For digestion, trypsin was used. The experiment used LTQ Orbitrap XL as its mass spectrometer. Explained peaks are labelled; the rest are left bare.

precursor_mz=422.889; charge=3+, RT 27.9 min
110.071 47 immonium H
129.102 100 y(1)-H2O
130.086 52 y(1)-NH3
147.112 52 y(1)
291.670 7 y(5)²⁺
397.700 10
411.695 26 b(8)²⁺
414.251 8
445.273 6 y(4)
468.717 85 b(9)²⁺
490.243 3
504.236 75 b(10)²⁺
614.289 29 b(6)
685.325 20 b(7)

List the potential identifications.
AREAGEAHNALK
Reliability: confident
Other possibilities: none close

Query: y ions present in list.
y1, y4 and y5.

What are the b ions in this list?
b6, b7, b8, b9 and b10.

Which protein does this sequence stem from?
Nuclease SbcCD subunit C (sbcC, Q88LB1), residues 208 to 219.